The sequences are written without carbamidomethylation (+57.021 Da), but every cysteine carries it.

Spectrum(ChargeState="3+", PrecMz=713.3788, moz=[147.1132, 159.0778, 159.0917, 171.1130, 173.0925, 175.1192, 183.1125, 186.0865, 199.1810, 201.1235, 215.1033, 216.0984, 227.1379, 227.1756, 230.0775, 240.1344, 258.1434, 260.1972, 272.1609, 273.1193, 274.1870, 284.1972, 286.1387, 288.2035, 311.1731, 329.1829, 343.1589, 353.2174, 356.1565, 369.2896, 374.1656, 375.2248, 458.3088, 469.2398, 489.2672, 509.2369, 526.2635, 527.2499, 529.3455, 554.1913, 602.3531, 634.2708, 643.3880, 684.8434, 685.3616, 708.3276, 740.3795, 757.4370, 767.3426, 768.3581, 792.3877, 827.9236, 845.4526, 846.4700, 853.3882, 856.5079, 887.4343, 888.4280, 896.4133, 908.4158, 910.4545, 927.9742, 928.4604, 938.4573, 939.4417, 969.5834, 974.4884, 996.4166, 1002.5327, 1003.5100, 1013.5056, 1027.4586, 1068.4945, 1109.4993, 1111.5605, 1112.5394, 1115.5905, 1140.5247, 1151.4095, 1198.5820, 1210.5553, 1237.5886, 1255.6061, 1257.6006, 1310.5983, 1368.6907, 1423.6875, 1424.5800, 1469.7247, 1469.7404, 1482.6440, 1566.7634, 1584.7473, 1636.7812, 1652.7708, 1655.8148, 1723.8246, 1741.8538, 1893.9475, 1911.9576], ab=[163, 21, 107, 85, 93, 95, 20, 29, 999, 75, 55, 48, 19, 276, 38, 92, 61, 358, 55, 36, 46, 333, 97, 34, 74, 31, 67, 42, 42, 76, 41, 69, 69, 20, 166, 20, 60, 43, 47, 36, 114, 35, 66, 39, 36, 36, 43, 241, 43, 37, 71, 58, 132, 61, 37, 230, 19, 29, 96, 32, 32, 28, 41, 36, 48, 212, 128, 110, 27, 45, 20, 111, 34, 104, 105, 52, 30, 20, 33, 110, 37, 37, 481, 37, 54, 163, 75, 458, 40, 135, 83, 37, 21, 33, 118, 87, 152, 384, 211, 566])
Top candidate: LIGLSANTLGSHEGWINDIK
How sure: high
Could also be: none close
Mods: none
Chemical formula: C95H152N26O30
Calculated mass: 2137.1168 Da
Mass error: -1.0 ppm
Backbone bonds with an ion: 16 of 19
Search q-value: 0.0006
Stretches of unproven order: S5-A6, G14-W15
Labelled peaks: 147.1132 [y1] | 159.0778 [internal-SA] | 159.0917 [imm. W] | 171.1130 [internal-IG] | 183.1125 [internal-LS-H2O] | 186.0865 [internal-AN] | 199.1810 [a2] | 201.1235 [internal-LS] | 216.0984 [internal-NT] | 227.1756 [b2] | 230.0775 [internal-ND] | 240.1344 [internal-GLS-H2O] | 258.1434 [internal-GLS] | 260.1972 [y2] | 272.1609 [internal-LSA] | 273.1193 [internal-SAN] | 284.1972 [b3] | 311.1731 [internal-NTL-H2O] | 329.1829 [internal-NTL] | 343.1589 [internal-IND] | 374.1656 [internal-SANT] | 375.2248 [y3] | 489.2672 [y4] | 602.3531 [y5] | 684.8434 [y12++] | 792.3877 [y14++] | 845.4526 [y7] | 927.9742 [y17++] | 974.4884 [y8] | 1111.5605 [y9] | 1198.5820 [y10] | 1237.5886 [y11-H2O] | 1255.6061 [y11] | 1368.6907 [y12] | 1469.7404 [y13] | 1566.7634 [y14-NH3] | 1741.8538 [y16] | 1893.9475 [y18-H2O] | 1911.9576 [y18]

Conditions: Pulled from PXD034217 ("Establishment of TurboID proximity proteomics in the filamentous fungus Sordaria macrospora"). The sample under study is from Sordaria macrospora. Sample conditions: material: mycelium; medium: Sordaria Westergaard's medium with 50 nM biotin and 40 mg/L arginine; time: 4 days growth; treatment: biotin boost 10 µM, 30 min; extract: biotin affinity purification (Strep-Tactin). Protease used: trypsin. Recorded on Q Exactive HF. Charge deconvolution was applied to those fragments whose charge was readable.